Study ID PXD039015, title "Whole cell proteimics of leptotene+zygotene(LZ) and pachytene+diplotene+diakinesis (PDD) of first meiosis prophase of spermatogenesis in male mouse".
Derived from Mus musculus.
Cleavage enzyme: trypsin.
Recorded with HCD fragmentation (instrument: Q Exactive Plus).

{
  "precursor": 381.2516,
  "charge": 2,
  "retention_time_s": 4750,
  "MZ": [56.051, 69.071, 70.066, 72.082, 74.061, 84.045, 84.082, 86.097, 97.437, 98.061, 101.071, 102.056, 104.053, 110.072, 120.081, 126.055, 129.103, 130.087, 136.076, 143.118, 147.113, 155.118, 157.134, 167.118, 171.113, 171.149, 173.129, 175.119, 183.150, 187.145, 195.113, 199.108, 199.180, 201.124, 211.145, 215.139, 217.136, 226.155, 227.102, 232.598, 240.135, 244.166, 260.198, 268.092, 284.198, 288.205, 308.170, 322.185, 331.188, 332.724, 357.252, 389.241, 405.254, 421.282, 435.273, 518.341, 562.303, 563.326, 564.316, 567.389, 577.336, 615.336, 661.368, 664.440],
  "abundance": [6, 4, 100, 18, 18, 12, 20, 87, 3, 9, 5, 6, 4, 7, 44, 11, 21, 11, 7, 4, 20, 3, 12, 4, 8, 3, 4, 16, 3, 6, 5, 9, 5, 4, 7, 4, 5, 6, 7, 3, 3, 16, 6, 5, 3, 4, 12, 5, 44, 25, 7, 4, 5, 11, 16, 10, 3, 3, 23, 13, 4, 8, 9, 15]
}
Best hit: PPPLLPK - 85%; else PPPIIPK - 10%
Mods: none
Chemical formula: C38H64N8O8
Calculated monoisotopic mass: 760.4847 Da
Backbone bonds with an ion: 5 of 6
Measured neutral mass: 760.489 Da
Order not shown by the fragments: P3-L4
Peaks accounted for, assuming the first:
immonium P: 70.066
immonium K-NH3: 84.082
immonium L/I: 86.097
y1-H2O: 129.103
y1-NH3: 130.087
y1: 147.113
a2: 167.118
internal PL-CO: 183.150
b2: 195.113
internal PL: 211.145
y2-H2O: 226.155
y2: 244.166
y5++: 284.198
y6++: 332.724
y3: 357.252
b4: 405.254
internal PPLL: 421.282
y5: 567.389
y6: 664.440